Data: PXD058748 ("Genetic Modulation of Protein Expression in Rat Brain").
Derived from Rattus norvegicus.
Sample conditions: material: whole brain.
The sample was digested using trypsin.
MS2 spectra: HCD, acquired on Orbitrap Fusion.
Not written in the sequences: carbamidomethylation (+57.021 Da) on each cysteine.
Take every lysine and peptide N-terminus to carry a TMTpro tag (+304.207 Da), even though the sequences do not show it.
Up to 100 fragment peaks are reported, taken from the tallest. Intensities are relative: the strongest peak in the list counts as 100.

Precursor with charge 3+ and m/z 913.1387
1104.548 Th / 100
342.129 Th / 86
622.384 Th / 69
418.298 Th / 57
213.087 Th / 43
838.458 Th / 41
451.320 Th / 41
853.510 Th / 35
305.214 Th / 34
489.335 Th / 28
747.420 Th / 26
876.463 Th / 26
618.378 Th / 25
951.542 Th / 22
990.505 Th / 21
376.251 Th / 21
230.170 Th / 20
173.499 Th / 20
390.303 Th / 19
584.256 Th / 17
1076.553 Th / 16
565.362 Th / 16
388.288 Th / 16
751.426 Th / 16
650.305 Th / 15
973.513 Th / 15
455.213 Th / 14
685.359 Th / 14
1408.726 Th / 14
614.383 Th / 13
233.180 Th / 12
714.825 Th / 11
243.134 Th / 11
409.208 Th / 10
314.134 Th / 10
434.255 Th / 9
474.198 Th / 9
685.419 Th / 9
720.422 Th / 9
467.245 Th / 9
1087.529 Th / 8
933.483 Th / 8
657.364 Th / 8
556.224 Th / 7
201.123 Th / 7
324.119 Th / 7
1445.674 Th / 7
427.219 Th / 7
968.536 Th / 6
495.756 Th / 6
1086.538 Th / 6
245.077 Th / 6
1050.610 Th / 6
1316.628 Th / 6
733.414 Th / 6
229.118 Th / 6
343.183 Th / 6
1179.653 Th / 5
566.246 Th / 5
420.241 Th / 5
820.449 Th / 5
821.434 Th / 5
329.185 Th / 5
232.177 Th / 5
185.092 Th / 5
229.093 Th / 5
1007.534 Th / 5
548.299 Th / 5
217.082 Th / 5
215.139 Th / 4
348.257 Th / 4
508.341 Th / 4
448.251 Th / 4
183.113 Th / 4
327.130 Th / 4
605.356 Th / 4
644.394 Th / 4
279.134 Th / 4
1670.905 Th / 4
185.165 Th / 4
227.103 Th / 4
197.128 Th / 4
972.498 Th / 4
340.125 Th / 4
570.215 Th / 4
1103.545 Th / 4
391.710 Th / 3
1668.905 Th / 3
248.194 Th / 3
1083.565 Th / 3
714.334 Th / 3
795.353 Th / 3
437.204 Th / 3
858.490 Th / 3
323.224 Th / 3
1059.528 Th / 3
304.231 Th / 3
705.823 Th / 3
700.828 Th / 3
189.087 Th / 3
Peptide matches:
- AIEEEGGNPDEIEVISEGNK | almost certain
Formula: C104[13C]14H191N25[15N]4O44; Monoisotopic mass: 2736.3951 Da; Matched intensity: 63%; Bond coverage: 18 of 19; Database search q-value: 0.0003; From protein: Scaffold attachment factor B1 (Safb, O88453); Protein's organism: Rattus norvegicus; Neutral mass: 2736.394 Da
Assigned peaks:
183.113 → IS-H2O internal
185.092 → PD-CO internal
189.087 → SE-CO internal
201.123 → IS internal
213.087 → PD internal
215.139 → IE-CO internal
217.082 → SE internal
229.093 → GGN internal
229.118 → EV internal
243.134 → IE internal
245.077 → DE internal
305.214 → tag ion
324.119 → PDE-H2O internal
327.130 → NPD internal
342.129 → PDE internal
348.257 → a1
376.251 → b1
451.320 → y1
455.213 → PDEI internal
489.335 → b2
565.362 → y2
584.256 → PDEIE internal
605.356 → y3-NH3
618.378 → b3
622.384 → y3
733.414 → y4-H2O
747.420 → b4
751.426 → y4
820.449 → y5-H2O
821.434 → y5-NH3
838.458 → y5
876.463 → b5
933.483 → b6
951.542 → y6
972.498 → b7-H2O
990.505 → b7
1050.610 → y7
1076.553 → a8
1086.538 → b8-H2O
1087.529 → b8-NH3
1104.548 → b8
1179.653 → y8
1316.628 → b10
1445.674 → b11